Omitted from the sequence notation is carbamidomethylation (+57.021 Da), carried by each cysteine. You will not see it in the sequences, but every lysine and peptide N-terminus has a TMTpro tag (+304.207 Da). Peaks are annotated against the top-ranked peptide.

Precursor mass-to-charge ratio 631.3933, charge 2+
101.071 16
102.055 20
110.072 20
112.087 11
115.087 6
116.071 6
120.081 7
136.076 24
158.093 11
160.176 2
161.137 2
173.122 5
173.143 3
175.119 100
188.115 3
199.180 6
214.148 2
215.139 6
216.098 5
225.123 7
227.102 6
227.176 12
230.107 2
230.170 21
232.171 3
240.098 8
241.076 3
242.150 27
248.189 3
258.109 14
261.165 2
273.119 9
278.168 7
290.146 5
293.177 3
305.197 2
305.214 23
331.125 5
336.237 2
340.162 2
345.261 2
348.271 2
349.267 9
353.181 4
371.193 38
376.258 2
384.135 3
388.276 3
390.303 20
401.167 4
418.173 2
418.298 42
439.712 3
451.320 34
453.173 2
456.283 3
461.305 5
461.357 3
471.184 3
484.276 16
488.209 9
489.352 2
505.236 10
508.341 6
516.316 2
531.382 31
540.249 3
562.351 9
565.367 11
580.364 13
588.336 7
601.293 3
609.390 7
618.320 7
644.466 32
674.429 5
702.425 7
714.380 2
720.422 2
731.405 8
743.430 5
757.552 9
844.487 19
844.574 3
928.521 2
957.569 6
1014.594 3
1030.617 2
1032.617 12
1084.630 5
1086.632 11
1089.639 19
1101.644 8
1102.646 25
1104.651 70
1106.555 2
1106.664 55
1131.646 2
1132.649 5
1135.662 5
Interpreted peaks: 175.119 [y1 +R]; 290.146 [y2 +D]; 505.236 [y4 +SQ]; 618.320 [y5 +L]; 731.405 [y6 +L]; 844.487 [y7 +L]; 418.298 [b1 +I]; 531.382 [b2 +L]; 644.466 [b3 +L]; 757.552 [b4 +L]; 844.574 [b5 +S]; 158.093 [y1-NH3]; 273.119 [y2-NH3]; 488.209 [y4-NH3]; 601.293 [y5-NH3]; 714.380 [y6-NH3]; 390.303 [a1]; 331.125 [internal-SQD]; 101.071 [imm Q]; 112.087 [imm R-NH3]; 305.214 [whole tag]
Top hit: ILLLSQDR - 99%
Theoretical neutral mass: 1260.7726 Da | Share of listed intensity explained: 35% | From protein: Mitogen-activated protein kinase kinase kinase 3 (MAP3K3, Q99759) | Residues: 118-125

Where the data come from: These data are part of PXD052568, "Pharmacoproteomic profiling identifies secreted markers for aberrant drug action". The biological material was derived from Homo sapiens. Sample conditions: strain: HepaRG. For digestion, trypsin was used.